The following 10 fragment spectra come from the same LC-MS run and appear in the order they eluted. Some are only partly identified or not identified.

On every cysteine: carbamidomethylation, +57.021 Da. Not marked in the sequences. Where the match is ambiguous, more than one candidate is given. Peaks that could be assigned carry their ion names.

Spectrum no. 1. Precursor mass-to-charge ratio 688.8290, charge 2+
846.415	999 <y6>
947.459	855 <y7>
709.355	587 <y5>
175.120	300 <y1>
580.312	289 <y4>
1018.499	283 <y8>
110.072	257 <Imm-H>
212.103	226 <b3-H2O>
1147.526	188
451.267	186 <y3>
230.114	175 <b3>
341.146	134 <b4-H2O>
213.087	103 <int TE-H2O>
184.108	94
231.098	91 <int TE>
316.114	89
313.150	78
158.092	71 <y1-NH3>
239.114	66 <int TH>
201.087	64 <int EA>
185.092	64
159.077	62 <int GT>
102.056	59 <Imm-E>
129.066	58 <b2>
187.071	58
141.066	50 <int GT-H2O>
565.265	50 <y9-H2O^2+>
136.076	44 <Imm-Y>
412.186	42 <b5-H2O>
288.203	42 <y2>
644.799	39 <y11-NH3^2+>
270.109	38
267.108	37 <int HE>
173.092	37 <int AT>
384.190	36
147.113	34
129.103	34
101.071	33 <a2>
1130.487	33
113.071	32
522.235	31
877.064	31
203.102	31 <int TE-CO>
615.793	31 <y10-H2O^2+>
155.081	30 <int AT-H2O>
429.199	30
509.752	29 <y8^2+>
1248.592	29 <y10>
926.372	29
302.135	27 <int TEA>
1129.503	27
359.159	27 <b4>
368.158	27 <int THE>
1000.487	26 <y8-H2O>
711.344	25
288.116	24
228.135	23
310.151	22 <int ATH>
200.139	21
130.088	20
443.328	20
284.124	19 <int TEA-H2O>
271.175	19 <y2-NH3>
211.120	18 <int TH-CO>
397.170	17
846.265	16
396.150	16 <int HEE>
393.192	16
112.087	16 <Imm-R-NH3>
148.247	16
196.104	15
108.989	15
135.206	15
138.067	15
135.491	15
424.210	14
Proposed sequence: AGTEATHEEYLR
Posterior probability: 99%
Molecular formula: C58H89N17O22; Theoretical neutral mass: 1375.6368 Da; Intensity explained: 82%; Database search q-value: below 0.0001; Measured neutral mass: 1375.643 Da

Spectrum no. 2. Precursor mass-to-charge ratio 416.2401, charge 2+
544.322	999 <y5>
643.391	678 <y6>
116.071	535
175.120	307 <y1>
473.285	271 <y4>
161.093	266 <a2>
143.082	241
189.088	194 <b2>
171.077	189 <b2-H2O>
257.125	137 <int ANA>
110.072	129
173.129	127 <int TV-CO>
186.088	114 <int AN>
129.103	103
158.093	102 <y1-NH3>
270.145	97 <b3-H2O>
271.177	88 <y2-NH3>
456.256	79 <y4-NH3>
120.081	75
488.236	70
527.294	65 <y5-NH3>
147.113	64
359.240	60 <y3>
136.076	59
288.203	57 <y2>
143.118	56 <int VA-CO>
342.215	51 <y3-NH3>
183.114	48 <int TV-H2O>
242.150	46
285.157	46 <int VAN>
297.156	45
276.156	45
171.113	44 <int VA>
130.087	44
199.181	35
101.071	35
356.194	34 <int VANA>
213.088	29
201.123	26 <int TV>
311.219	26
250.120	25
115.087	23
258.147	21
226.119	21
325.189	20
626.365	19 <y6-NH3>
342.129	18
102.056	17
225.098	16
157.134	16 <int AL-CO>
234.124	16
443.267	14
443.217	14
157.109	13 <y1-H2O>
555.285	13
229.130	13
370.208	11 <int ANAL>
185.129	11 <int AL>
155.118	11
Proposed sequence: STVANALR
Posterior probability: 99%
Molecular formula: C34H62N12O12; Theoretical neutral mass: 830.4610 Da; Intensity explained: 70%; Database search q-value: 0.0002; Measured neutral mass: 830.466 Da

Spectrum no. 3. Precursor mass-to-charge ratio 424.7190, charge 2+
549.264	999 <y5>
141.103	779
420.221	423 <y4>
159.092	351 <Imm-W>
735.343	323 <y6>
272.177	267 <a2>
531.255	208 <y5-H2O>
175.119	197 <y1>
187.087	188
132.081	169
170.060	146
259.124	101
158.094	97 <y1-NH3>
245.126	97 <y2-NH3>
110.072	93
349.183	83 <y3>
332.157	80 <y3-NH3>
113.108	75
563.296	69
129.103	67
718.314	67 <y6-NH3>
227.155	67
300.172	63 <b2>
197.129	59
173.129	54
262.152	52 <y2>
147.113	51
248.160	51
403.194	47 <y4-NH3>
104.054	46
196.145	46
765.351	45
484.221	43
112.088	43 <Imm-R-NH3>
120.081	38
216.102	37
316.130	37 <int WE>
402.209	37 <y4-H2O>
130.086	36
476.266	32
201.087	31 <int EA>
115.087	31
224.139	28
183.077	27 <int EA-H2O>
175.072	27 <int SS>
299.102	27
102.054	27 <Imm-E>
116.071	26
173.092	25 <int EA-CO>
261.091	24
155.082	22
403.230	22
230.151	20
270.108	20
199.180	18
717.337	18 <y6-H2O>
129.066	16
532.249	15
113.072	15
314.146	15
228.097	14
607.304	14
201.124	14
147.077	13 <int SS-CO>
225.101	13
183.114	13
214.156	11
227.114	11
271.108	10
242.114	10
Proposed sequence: LWEASSR
Posterior probability: 99%
Molecular formula: C37H57N11O12; Theoretical neutral mass: 847.4188 Da; Intensity explained: 57%; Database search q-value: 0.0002; Measured neutral mass: 847.423 Da

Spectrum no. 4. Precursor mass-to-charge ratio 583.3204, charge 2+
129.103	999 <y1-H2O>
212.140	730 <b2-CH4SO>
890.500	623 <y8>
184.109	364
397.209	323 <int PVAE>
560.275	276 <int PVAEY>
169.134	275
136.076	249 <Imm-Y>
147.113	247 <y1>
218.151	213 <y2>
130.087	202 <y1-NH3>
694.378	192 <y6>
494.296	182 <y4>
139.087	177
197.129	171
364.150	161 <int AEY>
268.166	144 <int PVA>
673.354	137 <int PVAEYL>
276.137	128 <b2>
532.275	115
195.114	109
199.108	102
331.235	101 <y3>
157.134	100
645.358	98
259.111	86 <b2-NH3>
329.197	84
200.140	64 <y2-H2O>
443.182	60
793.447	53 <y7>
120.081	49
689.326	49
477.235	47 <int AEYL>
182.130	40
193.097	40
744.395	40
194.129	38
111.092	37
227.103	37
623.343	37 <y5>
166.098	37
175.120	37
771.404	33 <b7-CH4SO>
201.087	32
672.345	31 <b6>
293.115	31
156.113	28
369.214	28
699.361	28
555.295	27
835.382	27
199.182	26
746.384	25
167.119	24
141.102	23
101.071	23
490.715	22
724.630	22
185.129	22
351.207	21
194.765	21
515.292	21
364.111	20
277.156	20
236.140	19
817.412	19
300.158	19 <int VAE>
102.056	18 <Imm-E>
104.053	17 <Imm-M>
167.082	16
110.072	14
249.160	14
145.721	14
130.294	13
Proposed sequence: M(ox)KPVAEYLAK
Posterior probability: 99%
Molecular formula: C53H88N12O15S; Theoretical neutral mass: 1164.6213 Da; Intensity explained: 67%; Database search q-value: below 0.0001; Measured neutral mass: 1164.626 Da

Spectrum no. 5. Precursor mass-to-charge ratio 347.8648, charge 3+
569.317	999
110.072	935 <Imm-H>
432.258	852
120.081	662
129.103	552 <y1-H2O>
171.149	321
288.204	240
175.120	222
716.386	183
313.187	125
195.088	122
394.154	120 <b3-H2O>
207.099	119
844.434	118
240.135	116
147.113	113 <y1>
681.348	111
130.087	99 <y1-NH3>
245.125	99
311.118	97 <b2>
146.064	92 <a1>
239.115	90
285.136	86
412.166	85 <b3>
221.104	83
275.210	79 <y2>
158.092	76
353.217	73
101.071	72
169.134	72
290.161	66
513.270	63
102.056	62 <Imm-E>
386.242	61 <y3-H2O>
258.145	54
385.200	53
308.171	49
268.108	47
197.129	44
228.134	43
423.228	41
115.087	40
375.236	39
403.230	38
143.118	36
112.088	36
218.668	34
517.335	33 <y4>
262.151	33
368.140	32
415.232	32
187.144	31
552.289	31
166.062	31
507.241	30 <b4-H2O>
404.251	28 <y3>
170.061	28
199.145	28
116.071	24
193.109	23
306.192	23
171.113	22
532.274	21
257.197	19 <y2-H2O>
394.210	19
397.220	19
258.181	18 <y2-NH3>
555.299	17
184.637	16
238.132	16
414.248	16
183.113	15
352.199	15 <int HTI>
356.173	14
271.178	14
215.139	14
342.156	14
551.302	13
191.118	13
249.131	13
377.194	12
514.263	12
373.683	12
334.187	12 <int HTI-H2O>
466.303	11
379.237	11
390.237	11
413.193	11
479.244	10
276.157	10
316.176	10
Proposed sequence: (ac)-MHTILEKK
Posterior probability: 99%
Molecular formula: C46H80N12O13S; Theoretical neutral mass: 1040.5689 Da; Intensity explained: 28%; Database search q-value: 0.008; Measured neutral mass: 1040.573 Da
Apparently also in the isolation window: VVGAFHGLSR/3 at m/z 348.20, with y1 (175.12) | b2 (199.15) | y2 (262.15) | y3 (375.24) | y4 (432.26) | y5 (569.32) | y6 (716.39)

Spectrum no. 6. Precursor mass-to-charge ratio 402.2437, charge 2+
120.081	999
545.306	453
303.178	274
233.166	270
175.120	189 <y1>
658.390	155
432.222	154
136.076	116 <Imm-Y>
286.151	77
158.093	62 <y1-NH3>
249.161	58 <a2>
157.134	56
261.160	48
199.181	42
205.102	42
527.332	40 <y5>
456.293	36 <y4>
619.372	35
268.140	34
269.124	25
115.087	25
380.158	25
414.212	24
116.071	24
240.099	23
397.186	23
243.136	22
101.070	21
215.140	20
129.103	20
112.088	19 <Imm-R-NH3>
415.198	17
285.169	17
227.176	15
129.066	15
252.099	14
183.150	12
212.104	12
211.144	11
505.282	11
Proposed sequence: LYAPLAR
Posterior probability: 90%
Molecular formula: C38H62N10O9; Theoretical neutral mass: 802.4701 Da; Intensity explained: 15%; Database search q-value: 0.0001; Measured neutral mass: 802.473 Da

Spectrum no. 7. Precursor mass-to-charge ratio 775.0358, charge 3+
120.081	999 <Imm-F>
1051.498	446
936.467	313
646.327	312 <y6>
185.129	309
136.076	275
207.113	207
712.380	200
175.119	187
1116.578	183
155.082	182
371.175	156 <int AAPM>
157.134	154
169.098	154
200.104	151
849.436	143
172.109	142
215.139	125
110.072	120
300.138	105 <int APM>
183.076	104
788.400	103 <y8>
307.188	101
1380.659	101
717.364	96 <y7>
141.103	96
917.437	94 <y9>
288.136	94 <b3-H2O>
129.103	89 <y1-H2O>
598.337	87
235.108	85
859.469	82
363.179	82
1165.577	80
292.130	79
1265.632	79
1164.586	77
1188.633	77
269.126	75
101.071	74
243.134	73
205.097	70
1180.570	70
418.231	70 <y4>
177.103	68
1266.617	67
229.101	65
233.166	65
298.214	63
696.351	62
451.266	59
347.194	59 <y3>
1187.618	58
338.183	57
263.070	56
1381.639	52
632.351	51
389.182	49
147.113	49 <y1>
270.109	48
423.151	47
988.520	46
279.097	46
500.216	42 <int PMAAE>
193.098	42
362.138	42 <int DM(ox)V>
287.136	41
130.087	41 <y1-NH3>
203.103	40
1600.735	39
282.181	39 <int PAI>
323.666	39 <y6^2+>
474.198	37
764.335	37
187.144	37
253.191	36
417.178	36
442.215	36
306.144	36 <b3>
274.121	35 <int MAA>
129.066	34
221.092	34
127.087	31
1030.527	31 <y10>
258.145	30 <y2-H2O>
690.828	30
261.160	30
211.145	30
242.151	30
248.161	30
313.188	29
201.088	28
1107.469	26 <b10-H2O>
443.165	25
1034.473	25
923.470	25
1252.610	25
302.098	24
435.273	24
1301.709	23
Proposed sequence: ASFIDM(ox)VDETPAIEAAPMAAEK
Posterior probability: 90%
Molecular formula: C100H159N23O36S2; Theoretical neutral mass: 2322.0760 Da; Intensity explained: 28%; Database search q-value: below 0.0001; Measured neutral mass: 2322.086 Da

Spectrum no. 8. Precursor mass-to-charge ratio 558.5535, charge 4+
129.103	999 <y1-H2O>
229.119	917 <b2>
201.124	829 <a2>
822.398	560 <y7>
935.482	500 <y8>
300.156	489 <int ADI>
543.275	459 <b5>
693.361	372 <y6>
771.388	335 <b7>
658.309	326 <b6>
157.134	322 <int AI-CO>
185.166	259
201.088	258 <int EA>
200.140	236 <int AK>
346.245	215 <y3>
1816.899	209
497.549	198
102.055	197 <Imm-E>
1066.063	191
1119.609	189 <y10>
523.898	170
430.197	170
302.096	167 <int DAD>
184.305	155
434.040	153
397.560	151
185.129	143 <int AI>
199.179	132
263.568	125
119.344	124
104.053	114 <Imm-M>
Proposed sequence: DLKDADIIVEAILETMDAKK
Posterior probability: 90%
Molecular formula: C97H167N23O34S; Theoretical neutral mass: 2230.1767 Da; Intensity explained: 79%; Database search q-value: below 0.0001; Measured neutral mass: 2230.185 Da

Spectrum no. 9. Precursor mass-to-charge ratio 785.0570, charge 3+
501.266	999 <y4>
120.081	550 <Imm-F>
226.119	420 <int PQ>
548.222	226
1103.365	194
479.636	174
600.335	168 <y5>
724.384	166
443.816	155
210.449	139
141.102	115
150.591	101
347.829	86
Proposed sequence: LWMGVMPMGFDILFDVPQEK
Posterior probability: 60%
Other candidates: something else (confidence 40%)
Measured neutral mass: 2352.149 Da

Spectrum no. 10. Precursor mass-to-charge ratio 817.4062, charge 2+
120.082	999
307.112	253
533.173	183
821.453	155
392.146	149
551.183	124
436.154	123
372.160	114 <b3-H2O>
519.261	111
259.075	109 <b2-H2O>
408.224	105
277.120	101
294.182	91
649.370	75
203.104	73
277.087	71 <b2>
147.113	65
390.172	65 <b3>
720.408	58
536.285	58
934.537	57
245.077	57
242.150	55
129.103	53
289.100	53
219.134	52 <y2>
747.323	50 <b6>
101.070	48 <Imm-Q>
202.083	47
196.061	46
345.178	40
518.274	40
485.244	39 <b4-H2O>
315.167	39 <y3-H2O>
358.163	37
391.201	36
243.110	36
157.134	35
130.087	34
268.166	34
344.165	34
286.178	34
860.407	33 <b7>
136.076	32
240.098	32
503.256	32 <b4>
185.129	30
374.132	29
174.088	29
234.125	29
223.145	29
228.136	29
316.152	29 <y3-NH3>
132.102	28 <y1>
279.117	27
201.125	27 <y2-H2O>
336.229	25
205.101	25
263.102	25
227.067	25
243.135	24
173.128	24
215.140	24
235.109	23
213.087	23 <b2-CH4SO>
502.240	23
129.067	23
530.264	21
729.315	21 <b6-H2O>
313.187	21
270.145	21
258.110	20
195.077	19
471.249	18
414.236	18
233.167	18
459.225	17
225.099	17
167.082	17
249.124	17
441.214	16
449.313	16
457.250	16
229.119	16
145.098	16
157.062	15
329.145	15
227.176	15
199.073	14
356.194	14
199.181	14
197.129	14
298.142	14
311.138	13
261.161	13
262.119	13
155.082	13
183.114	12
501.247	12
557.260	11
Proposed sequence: EM(ox)LLEDLEQALNSL
Posterior probability: 90%
Molecular formula: C69H116N16O27S; Theoretical neutral mass: 1632.7917 Da; Intensity explained: 15%; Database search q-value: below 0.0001; Measured neutral mass: 1632.798 Da

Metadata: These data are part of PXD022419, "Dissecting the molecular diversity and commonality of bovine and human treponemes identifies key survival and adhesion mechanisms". Sample conditions: material: cell pellet. Proteolysis: trypsin. MS instrument: Q Exactive.